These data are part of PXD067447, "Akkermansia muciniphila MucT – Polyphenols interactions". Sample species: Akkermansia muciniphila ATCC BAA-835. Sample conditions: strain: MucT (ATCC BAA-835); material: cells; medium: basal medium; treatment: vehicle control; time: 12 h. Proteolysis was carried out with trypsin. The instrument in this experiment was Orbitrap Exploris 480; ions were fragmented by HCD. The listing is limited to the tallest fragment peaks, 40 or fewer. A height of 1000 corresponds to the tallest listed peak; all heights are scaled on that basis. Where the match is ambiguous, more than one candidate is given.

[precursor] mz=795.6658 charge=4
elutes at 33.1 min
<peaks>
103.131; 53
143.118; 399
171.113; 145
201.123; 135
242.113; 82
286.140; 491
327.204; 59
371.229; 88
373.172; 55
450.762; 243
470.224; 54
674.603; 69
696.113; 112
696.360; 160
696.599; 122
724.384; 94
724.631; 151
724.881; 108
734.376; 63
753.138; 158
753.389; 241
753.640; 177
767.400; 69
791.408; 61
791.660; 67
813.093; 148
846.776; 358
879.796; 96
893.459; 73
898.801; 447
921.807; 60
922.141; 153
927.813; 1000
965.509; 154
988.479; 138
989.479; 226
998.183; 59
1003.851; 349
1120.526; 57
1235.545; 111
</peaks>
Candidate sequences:
1) GIDISGVTHVINYRVPENAEDYVHRIGR (confidence 90%)
Calculated monoisotopic mass: 3178.6272 Da
Error: +2.2 ppm
Cleavages seen: 10 of 27
From protein: DEAD/DEAH box helicase domain protein (Amuc_2025, B2UP64)
Residues: 303-330
Measured neutral mass: 3178.634 Da
Stretches of unproven order: G1-I2, I11-D21, Y22-R28
Fragment annotation:
a2 143.12
b2 171.11
int. IS 201.12
b3 286.14
int. VIN 327.20
int. DISG 373.17
y7++ 450.76
y25++++ 724.38
y25++++ iso1 724.63
y25++++ iso2 724.88
y18+++ 734.38
y26++++ 753.14
y26++++ iso1 753.39
y26++++ iso2 753.64
y19+++ 767.40
p-NH3++++ 791.41
p-NH3++++ iso1 791.66
y20+++ 813.09
y21+++ 846.78
y22+++ 879.80
y23+++ 898.80
y24+++ 927.81
y25+++ 965.51
y26+++ 1003.85